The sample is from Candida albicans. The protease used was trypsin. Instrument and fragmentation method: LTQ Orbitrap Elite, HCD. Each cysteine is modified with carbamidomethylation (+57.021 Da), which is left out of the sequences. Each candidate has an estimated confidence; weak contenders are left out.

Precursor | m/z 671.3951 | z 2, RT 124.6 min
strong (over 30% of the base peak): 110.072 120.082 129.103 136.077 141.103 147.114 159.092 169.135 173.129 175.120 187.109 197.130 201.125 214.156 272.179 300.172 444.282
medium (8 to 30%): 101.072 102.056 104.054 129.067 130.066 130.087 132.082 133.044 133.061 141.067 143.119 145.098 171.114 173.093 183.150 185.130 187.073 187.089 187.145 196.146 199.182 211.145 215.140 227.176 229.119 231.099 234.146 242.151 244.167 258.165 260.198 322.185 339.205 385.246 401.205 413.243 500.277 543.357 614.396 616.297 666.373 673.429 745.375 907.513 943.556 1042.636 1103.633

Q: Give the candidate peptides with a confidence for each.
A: IWVTDIAVPLSK [99%]

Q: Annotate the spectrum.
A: 129.10 -> y1-H2O | 130.09 -> y1-NH3 | 147.11 -> y1 | 159.09 -> Imm-W | 234.15 -> y2 | 272.18 -> a2 | 300.17 -> b2 | 401.21 -> internal-TDIA | 413.24 -> y8-NH3(2+) | 444.28 -> y4 | 543.36 -> y5 | 614.40 -> y6 | 943.56 -> y9 | 1042.64 -> y10

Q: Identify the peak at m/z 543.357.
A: The peak at m/z 543.357 is the ion y5, which here means the last 5 residues (VPLSK), charge 1+.

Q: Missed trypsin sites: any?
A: None.

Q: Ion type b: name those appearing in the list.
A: b2.